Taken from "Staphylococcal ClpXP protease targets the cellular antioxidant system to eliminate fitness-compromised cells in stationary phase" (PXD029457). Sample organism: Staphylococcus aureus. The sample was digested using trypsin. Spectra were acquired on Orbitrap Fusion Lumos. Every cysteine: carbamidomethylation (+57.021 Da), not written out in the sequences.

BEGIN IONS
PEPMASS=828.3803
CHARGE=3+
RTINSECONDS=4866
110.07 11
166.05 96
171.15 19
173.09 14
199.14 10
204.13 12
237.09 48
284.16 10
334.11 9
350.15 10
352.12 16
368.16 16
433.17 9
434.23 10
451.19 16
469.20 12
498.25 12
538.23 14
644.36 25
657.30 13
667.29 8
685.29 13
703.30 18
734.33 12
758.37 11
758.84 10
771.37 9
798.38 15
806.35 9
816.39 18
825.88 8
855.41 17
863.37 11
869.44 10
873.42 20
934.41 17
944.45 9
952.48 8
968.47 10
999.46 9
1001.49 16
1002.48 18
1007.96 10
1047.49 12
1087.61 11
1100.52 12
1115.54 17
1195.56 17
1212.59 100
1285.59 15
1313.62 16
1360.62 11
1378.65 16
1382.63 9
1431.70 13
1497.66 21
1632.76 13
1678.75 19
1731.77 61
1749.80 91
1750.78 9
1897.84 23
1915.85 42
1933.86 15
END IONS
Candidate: ETHTSFLGAGVYDHYAPSVVDAM(+15.99) - secure
Calculated monoisotopic mass: 2482.1111 Da | Explained intensity: 59% | Cleavages seen: 14 of 22 | Protein's organism: Staphylococcus aureus | Observed mass: 2482.119 Da
Peak labels: immonium H = 110.07, y1+ = 166.05, internal VV-CO = 171.15, y2-CH4SO+ = 173.09, internal VV = 199.14, y2+ = 237.09, internal PSV = 284.16, y3-H2O+ = 334.11, b3-H2O+ = 350.15, y3+ = 352.12, b3+ = 368.16, y4-H2O+ = 433.17, y4+ = 451.19, b4+ = 469.20, internal PSVVD = 498.25, b5-H2O+ = 538.23, b6-H2O+ = 685.29, b6+ = 703.30, y7+ = 734.33, b7-H2O+ = 798.38, b7+ = 816.39, b8+ = 873.42, b9+ = 944.45, y19++ = 1007.96, b13-H2O+ = 1360.62, b13+ = 1378.65, b14-H2O+ = 1497.66, b15+ = 1678.75, b16-H2O+ = 1731.77, b16+ = 1749.80, b18-H2O+ = 1915.85, b18+ = 1933.86